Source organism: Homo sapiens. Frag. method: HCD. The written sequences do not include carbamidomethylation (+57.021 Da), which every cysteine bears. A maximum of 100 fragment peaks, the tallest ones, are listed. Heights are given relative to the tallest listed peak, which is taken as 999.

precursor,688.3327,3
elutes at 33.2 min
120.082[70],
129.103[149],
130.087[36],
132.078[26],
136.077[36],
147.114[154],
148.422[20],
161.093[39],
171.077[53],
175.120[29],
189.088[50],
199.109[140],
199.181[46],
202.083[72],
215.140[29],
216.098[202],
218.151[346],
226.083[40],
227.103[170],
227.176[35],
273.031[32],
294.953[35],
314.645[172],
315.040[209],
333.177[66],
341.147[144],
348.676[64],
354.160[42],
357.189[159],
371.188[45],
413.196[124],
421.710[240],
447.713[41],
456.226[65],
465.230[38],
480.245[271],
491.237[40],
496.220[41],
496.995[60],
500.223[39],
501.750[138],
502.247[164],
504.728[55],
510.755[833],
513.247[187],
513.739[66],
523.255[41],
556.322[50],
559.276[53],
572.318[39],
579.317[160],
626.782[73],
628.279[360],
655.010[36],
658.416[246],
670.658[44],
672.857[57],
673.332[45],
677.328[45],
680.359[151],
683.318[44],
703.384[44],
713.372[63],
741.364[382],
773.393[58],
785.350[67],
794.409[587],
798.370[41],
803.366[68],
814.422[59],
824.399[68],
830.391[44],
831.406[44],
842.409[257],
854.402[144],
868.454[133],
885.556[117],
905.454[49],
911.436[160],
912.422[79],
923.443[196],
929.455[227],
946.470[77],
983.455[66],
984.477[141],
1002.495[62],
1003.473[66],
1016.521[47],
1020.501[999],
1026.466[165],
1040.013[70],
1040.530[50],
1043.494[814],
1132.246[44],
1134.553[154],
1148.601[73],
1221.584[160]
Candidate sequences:
- DAAKNQVAMNPQ(deam)NTVFDAK, 90%
- DAAKNQVAMNPQN(deam)TVFDAK, 10%
Calculated mass: 2061.9790 Da; Precursor mass error: -1.3 ppm; Share of listed intensity explained: 58%; Cleavages seen: 10 of 18; From protein: Heat shock 70 kDa protein 1-like (HSPA1L, P34931); Protein positions: 55-73
Fragment assignments (first sequence):
1020.501 y9
510.755 y9 2+
1043.494 b10
794.409 y7
218.151 y2
480.245 y4
929.455 b9
216.098 int NT
923.443 y8
513.247 b10-H2O 2+
227.103 int PQ(deam)
1026.466 b10-NH3
502.247 y9-NH3 2+
579.317 y5
911.436 b9-H2O
1134.553 y10
147.114 y1
680.359 y6
129.103 y1-H2O
341.147 int NPQ(deam)
199.109 int PQ(deam)-CO
501.750 y9-H2O 2+
912.422 b9-NH3
626.782 b12-NH3 2+
120.082 F immonium
513.739 b10-NH3 2+
1003.473 y9-NH3
333.177 y3
456.226 b9-H2O 2+
1002.495 y9-H2O
905.454 y8-H2O
683.318 b13-H2O 2+
830.391 y15-H2O 2+
465.230 b9 2+
130.087 y1-NH3